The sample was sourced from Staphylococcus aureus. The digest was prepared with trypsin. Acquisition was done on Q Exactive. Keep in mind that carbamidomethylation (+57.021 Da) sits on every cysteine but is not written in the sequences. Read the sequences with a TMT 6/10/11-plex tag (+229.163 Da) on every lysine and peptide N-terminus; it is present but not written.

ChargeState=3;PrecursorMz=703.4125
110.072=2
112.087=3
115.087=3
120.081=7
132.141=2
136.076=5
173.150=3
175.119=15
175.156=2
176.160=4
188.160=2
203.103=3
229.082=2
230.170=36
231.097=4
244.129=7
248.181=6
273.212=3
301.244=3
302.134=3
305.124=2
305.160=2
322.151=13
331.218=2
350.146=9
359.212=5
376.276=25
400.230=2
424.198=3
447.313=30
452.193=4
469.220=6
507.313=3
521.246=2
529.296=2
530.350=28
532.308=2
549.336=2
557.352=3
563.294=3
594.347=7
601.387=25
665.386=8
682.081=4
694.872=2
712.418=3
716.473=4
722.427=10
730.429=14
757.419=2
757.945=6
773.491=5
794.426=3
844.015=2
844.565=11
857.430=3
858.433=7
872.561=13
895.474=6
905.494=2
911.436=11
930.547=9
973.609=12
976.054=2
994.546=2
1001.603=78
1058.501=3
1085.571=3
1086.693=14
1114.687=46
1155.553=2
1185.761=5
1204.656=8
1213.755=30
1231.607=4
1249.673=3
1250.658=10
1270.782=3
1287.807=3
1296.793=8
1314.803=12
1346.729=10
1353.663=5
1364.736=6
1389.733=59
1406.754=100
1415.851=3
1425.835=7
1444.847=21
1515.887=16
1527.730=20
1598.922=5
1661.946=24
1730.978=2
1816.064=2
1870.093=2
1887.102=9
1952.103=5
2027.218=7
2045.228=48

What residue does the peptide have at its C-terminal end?
That is lysine (K).

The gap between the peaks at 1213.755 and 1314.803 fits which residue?
Here the gap is 101.048, a match for threonine (T) with its residue mass of 101.048.

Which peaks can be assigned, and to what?
376.28 → y1 +K
447.31 → y2 +A
594.35 → y3 +M(+15.99)
665.39 → y4 +A
794.43 → y5 +E
895.47 → y6 +T
994.55 → y7 +V
359.21 → b1 +E
716.47 → b2 +K
773.49 → b3 +G
872.56 → b4 +V
1001.60 → b5 +E
1114.69 → b6 +I
1213.76 → b7 +V
1314.80 → b8 +T
722.43 → b9 2+ +E
757.95 → b10 2+ +A
530.35 → y3-CH4SO
601.39 → y4-CH4SO
730.43 → y5-CH4SO
930.55 → y7-CH4SO
549.34 → b6-NH3 2+
1296.79 → b8-H2O
1425.84 → b9-H2O
331.22 → a1
844.57 → a4
973.61 → a5
1086.69 → a6
1185.76 → a7
682.08 → prec-CH4SO 3+
302.13 → int TEA
230.17 → cleaved tag

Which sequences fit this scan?
EKGVEIVTEAM(+15.99)AK
Conf.: very strong, 99%
Runners-up: n/a

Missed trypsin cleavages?
The peptide has 1, after K2.